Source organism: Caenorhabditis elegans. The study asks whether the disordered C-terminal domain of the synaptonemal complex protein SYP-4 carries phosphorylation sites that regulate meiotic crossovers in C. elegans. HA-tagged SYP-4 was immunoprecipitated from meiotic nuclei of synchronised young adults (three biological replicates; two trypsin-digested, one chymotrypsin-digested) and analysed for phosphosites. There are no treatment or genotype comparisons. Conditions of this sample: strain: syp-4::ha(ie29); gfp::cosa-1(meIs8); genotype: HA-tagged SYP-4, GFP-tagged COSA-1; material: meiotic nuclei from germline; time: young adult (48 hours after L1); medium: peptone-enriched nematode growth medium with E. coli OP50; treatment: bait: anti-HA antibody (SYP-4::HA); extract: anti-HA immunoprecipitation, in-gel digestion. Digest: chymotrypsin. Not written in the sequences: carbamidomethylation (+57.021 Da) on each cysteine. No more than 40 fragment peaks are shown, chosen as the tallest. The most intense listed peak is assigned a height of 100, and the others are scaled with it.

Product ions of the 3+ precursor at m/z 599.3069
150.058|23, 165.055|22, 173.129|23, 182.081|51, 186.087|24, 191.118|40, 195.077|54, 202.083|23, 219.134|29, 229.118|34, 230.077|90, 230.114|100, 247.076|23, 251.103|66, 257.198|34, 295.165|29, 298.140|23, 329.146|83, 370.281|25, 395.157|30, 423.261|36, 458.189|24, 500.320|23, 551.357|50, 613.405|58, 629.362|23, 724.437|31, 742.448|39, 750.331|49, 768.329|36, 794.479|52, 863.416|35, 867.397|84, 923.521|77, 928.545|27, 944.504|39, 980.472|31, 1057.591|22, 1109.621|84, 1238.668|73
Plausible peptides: {"TQNDVESVEGSVKKIY": "confident"}
Modified residues: none
Molecular formula: C77H126N20O29
Explained intensity: 40%
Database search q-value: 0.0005
Precursor neutral mass: 1794.899 Da
Order taken from the database: T1-Q2, N3-V5, S7-V8, G10-V12
Fragment assignments:
b2	230.114
y10	1109.621
internal NDV	329.146
y8	923.521
y11	1238.668
y7	794.479
y1	182.081
y4	551.357
y3	423.261
y2	295.165
internal KKI	370.281
internal NDVE	458.189